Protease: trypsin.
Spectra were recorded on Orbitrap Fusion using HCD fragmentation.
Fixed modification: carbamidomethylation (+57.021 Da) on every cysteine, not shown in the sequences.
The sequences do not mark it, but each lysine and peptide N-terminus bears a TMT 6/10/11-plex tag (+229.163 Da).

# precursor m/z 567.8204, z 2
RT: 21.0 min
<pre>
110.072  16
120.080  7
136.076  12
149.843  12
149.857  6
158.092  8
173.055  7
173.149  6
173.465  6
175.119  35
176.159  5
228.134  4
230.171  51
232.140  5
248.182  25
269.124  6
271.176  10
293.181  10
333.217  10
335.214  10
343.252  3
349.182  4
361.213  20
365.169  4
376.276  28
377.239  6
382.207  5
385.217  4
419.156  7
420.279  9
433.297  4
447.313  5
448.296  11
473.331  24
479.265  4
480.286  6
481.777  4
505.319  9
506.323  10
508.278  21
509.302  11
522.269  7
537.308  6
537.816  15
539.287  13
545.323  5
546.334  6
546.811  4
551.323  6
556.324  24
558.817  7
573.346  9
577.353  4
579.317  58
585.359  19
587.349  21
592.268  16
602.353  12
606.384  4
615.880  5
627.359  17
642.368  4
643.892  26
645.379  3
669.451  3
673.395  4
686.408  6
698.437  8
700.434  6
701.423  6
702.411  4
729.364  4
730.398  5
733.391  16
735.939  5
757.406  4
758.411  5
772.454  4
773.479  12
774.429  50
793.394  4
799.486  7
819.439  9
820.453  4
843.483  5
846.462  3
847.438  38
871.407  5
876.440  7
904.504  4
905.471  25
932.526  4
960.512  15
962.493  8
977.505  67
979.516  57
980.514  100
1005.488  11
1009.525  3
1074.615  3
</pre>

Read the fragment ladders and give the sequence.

Taking the precursor at m/z 567.8204 with its charge of 2+, we get a neutral mass of 1133.626 Da.

y ladder, starting at 19.018 for water plus a proton, read from the C-terminus:
y1 175.119: +156.101 = R
y? 556.324: +381.205 = a gap, left open
y? 627.359: +71.035 = A
y? 774.429: +147.070 = F
From the last y ion to the whole peptide (MH+): 360.20 = M with the terminal +229.16

Beginning at a proton (1.007), read the b ions from the N-terminus:
b1 361.213: +360.206 = M with the terminal +229.16
b2 508.278: +147.065 = F
b3 579.317: +71.039 = A
b5 733.391: +154.074 = a mass that would fit G + P
b6 847.438: +114.047 = N
b7 960.512: +113.074 = L/I
From the final b ion to the whole peptide (MH+ minus water): 156.11 = R

Together the steps give MFA[154.074]NLR, with each open stretch written as its mass. Mass does not tell L from I, so L stands for either.

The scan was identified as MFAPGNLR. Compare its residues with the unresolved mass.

- PG: calculated 154.074, observed 154.074
Total: 1133.622 Da calculated, 1133.626 Da from the precursor.

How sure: confident
Interpreted peaks: 120.08: imm. F; 158.09: y1-NH3; 175.12: y1; 230.17: cleaved tag; 269.12: internal PGN; 271.18: y2-NH3; 333.22: a1; 361.21: b1; 382.21: internal PGNL; 385.22: y3-NH3; 480.29: a2; 508.28: b2; 539.29: y5-NH3; 551.32: a3; 556.32: y5; 558.82: precursor-H2O 2+; 579.32: b3; 627.36: y6; 733.39: b5; 757.41: y7-NH3; 774.43: y7; 819.44: a6; 847.44: b6; 932.53: a7; 960.51: b7